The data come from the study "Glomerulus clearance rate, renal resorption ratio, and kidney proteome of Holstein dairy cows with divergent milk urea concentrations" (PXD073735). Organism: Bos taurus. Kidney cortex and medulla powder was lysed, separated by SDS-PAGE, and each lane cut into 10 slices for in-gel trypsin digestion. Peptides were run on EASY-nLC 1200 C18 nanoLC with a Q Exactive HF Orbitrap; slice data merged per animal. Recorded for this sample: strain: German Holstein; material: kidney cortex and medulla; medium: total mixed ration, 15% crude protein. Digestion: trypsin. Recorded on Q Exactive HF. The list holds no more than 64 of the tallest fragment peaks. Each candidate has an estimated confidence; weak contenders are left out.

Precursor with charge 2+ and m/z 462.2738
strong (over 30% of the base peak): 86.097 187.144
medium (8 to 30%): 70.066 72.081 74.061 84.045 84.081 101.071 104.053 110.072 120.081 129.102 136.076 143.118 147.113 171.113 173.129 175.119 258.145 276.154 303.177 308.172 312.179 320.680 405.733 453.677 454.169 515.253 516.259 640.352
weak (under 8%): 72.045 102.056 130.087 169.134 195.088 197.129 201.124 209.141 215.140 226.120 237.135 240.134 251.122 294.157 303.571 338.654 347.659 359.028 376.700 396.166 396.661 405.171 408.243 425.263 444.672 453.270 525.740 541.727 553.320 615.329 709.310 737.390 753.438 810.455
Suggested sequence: LGISQLHR, probability 99%
Modifications: none; Elemental formula: C40H70N14O11; Matched intensity: 36%; Protein's organism: Bos taurus; Neutral mass: 922.533 Da; Order taken from the database: none
Explained peaks: L/I immonium (86.097), y5 (640.352), H immonium (110.072), y1 (175.119), b2 (171.113), internal-GIS (258.145), Q immonium (101.071), Q-NH3 immonium (84.045), a2 (143.118), y5++ (320.680), y7++ (405.733), y2 (312.179), y4 (553.320), y7 (810.455), y3 (425.263), internal-GIS-H2O (240.134), y6 (753.438), precursor-H2O++ (453.270)